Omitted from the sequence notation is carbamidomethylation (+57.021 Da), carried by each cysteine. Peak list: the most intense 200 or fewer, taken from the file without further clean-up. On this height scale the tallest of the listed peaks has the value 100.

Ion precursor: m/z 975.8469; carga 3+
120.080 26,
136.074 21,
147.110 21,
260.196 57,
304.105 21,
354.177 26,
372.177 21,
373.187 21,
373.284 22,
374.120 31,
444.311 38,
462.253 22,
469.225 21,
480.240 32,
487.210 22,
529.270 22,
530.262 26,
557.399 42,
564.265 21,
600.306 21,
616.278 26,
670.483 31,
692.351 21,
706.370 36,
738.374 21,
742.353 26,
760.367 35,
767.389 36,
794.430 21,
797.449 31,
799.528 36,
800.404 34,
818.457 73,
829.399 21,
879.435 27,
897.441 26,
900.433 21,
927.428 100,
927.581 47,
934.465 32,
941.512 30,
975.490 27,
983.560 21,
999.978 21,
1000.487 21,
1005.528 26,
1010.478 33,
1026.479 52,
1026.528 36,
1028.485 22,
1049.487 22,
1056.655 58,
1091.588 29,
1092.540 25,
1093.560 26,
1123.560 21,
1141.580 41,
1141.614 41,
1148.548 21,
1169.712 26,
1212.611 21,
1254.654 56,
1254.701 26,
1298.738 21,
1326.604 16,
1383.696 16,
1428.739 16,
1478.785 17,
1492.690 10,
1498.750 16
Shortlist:
1. EAIFEGHIMLLEDEELEQEIIALIK, 99%
Formula: C132H213N29O43S
Calculated monoisotopic mass: 2924.5093 Da
Error: +3.3 ppm
Explained intensity: 36%
Bonds covered: 16 of 24
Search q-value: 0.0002
From protein: Phosphoenolpyruvate-protein phosphotransferase (ptsI, P08839)
Precursor neutral mass: 2924.519 Da
Residues the ladder does not order: E1-I8, L16-E17
Annotated peaks:
120.08	imm F
147.11	y(1)
260.20	y(2)
372.18	EEL internal
373.28	y(3)
374.12	EDE internal
444.31	y(4)
557.40	y(5)
670.48	y(6)
692.35	b(12)(2+)
799.53	y(7)
879.44	b(8)-18
897.44	b(8)
927.58	y(8)
999.98	b(17)(2+)
1000.49	a(9)
1010.48	b(9)-18
1028.49	b(9)
1123.56	b(10)-18
1141.58	b(10)
1169.71	y(10)
1254.65	b(11)
1298.74	y(11)
1383.70	b(12)
1498.75	b(13)

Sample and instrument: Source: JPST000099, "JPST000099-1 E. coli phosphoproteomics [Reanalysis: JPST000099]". Sampled organism(s): Escherichia coli. Sample details: extract: phosphopeptide enrichment. Proteins were subjected to digestion with trypsin. The spectra were recorded on TripleTOF 5600.